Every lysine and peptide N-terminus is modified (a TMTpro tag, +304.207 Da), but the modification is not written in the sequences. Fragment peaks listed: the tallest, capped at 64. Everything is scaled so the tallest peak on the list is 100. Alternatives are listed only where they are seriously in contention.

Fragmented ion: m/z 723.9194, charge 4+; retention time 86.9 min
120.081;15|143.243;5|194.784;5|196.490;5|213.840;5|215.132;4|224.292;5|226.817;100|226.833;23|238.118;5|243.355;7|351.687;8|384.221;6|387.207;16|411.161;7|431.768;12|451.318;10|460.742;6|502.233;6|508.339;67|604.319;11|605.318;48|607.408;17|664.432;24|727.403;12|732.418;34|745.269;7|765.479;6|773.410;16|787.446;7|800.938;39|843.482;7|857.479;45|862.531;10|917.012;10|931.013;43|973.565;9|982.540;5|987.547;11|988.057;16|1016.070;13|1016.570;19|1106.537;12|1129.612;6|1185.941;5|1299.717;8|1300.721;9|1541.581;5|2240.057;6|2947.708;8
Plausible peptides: {"AGLADPNRPIGSFLFLGPTGVGK": "confident, 99%"}
Modified residues: only the fixed ones
Precursor mass error: -1.2 ppm
Explained intensity: 48%
Bond coverage: 12 of 22
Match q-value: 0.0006
Precursor neutral mass: 2891.648 Da
Order not shown by the fragments: A1-D5, P6-S12
Peak annotations: 451.32 (y1) | 508.34 (y2) | 607.41 (y3) | 664.43 (y4) | 765.48 (y5) | 862.53 (y6) | 431.77 (y6²⁺) | 732.42 (b5) | 727.40 (b12²⁺) | 800.94 (b13²⁺) | 857.48 (b14²⁺) | 931.01 (b15²⁺) | 987.55 (b16²⁺) | 1016.07 (b17²⁺) | 120.08 (immonium F) | 1016.57 (b17²⁺ M+1)

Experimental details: Cleaved with trypsin. Mass spectrometer used: Orbitrap Fusion Lumos.